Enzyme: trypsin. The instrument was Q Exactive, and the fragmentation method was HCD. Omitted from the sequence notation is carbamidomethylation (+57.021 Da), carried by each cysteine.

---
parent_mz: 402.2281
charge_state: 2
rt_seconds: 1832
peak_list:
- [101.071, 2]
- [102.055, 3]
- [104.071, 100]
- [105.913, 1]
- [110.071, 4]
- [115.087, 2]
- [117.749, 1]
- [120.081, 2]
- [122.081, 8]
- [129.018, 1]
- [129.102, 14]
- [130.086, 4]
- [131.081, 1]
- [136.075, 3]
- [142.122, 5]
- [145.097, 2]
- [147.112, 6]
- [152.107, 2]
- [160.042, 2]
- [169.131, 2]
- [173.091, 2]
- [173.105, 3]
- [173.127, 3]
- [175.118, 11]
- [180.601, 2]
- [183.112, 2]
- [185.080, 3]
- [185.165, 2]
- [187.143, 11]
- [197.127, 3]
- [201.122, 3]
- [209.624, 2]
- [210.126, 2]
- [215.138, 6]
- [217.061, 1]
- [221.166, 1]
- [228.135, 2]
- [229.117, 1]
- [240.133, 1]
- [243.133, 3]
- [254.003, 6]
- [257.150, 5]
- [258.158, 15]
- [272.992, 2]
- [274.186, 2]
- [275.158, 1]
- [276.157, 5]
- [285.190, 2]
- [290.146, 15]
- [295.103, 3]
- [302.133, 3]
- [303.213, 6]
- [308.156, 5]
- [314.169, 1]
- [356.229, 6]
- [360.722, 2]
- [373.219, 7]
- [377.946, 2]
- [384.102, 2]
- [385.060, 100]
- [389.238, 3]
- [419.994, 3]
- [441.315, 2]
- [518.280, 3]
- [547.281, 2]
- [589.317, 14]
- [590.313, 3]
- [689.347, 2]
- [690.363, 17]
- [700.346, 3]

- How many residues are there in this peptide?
  The peptide is 7 residues long.

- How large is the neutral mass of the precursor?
  802.442 Da. Working: subtract the proton mass 1.00728 from the m/z, then multiply by 2.

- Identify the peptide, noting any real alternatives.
  LTAEIEK
P(correct): 99%

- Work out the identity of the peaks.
    102.06 immonium E
  129.10 y1-H2O
  130.09 y1-NH3
  147.11 y1
  187.14 a2
  197.13 b2-H2O
  215.14 b2
  276.16 y2
  389.24 y3
  518.28 y4
  589.32 y5
  690.36 y6

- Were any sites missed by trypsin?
  None.

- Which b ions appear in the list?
  b2.

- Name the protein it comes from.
  KH domain-containing, RNA-binding, signal transduction-associated protein 1 (KHDRBS1, Q07666), residues 125 to 131 (not unique: other genes encoding it, 1).